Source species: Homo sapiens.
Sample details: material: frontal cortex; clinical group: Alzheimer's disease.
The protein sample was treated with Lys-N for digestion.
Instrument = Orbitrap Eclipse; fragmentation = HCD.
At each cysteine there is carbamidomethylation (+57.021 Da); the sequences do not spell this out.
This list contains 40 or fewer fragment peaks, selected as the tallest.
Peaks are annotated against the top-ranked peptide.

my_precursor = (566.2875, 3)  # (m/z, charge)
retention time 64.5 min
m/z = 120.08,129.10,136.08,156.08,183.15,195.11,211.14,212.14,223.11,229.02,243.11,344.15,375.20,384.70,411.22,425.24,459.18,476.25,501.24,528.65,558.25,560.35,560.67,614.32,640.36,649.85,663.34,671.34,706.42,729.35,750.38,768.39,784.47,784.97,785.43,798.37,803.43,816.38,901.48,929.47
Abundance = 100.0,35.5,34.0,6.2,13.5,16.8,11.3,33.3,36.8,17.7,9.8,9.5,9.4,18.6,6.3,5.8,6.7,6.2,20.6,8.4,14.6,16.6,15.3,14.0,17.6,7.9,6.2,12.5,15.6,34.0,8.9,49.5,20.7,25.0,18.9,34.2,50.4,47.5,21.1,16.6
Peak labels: 243.11: y2, 344.15: y3, 459.18: y4, 558.25: y5, 671.34: y6, 768.39: y7, 384.70: y7(2+), 501.24: b4, 614.32: b5, 729.35: b6, 816.38: b7, 929.47: b8, 750.38: y7-H2O, 798.37: b7-H2O, 901.48: a8, 425.24: internal PLVD, 663.34: internal PLVDTH
Putative peptide: RETNLDSLPLVDTHS, probability 0.99
Mods: none; Mass error: -1.2 ppm; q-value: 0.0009; Organism: Homo sapiens; Residues the ladder does not order: R1-N4, H14-S15